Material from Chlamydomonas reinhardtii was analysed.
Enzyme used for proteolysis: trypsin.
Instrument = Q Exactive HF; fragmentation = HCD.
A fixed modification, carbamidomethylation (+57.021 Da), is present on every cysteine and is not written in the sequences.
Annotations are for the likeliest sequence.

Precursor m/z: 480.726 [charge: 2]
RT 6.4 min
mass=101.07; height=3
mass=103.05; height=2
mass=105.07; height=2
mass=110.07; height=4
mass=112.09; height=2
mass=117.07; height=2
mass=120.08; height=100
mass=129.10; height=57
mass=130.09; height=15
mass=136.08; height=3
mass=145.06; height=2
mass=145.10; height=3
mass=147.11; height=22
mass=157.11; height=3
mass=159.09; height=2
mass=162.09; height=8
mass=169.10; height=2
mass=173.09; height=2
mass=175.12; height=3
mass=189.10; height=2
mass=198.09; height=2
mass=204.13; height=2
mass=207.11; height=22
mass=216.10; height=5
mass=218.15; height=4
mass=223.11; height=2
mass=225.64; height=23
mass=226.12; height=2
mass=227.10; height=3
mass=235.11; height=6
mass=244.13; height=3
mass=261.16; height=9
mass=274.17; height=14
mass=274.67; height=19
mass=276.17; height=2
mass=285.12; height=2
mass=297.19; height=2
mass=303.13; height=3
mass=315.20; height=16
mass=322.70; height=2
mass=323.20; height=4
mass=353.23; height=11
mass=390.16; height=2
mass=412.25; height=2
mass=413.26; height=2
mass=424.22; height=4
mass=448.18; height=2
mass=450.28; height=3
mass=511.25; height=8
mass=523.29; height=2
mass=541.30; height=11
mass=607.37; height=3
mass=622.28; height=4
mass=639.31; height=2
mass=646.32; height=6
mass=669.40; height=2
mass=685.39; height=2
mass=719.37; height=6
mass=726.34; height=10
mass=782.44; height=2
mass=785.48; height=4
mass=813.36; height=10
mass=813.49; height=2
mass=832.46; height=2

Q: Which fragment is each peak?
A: 147.11 y1 | 261.16 y2 | 424.22 y3 | 511.25 y4 | 639.31 y5 | 726.34 y6 | 235.11 b2 | 129.10 y1-H2O | 130.09 y1-NH3 | 244.13 y2-NH3 | 622.28 y5-NH3 | 207.11 a2 | 198.09 int. SQ-H2O | 216.10 int. SQ | 285.12 int. SSQ-H2O | 303.13 int. SSQ | 390.16 int. SSQS | 101.07 imm. Q | 120.08 imm. F | 136.08 imm. Y

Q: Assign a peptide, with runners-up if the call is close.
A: FSSQSYNK
Reliability: firm
Likely interfering peptide: SGFKPEPAK, charge 2, m/z 480.76; its peaks: 145.06 b2 | 218.15 y2 | 315.20 y3 | 541.30 y5 | 646.32 b6 | 669.40 y6